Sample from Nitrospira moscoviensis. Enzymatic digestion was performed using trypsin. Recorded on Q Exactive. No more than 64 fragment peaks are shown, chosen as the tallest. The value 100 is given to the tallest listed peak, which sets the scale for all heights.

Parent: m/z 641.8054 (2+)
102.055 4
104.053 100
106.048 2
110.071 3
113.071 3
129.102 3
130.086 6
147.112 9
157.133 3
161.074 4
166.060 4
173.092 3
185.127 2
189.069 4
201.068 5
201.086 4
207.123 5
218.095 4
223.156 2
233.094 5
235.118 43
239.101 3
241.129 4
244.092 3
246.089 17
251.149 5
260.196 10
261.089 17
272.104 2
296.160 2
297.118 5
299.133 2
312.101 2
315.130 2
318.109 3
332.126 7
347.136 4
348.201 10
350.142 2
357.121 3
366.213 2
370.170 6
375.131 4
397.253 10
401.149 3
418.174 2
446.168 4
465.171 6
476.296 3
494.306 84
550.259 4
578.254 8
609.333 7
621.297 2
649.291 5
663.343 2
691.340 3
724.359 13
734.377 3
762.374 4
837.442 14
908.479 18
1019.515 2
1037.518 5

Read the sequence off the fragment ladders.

Converting the precursor at m/z 641.8054 (2+) to neutral mass gives 1281.596 Da.

y ladder, read from the C-terminal end, beginning with water plus a proton (19.018):
y1 147.112: +128.094 = K
y2 260.196: +113.084 = L/I
y3 397.253: +137.057 = H
y4 494.306: +97.053 = P
y5 609.333: +115.027 = D
y6 724.359: +115.026 = D
y7 837.442: +113.083 = L/I
y8 908.479: +71.037 = A
y9 1037.518: +129.039 = E
From the last y ion to the intact peptide (MH+): 245.09 = a gap consistent with M + N

Series: b; read from: N-terminus; start: a proton (1.007):
b 246.089: +245.082 = a gap consistent with M + N
b 375.131: +129.042 = E
b 446.168: +71.037 = A

From these steps alone: [245.082 Da]EALDDPHLK. Leu and Ile weigh the same, so both are written L.

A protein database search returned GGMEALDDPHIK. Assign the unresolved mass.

The gap of 245.082 is GGM, calculated 245.083.
The whole peptide comes to 1281.602 Da, against 1281.596 measured.

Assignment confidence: 0.99
Explained peaks: 147.112 -> y1, 260.196 -> y2, 397.253 -> y3, 494.306 -> y4, 609.333 -> y5, 724.359 -> y6, 837.442 -> y7, 908.479 -> y8, 1037.518 -> y9, 246.089 -> b3, 375.131 -> b4, 446.168 -> b5, 129.102 -> y1-H2O, 130.086 -> y1-NH3, 476.296 -> y4-H2O, 1019.515 -> y9-H2O, 357.121 -> b4-H2O, 218.095 -> a3, 347.136 -> a4, 418.174 -> a5, 157.133 -> internal AL-CO, 161.074 -> internal GM-CO, 173.092 -> internal EA-CO, 185.127 -> internal AL, 189.069 -> internal GM, 201.086 -> internal EA, 207.123 -> internal PH-CO, 223.156 -> internal HI-CO, 233.094 -> internal ME-CO, 235.118 -> internal PH, 251.149 -> internal HI, 261.089 -> internal ME, 318.109 -> internal GME, 332.126 -> internal MEA, 348.201 -> internal PHI, 350.142 -> internal DPH, 465.171 -> internal DDPH, 102.055 -> imm. E, 104.053 -> imm. M, 110.071 -> imm. H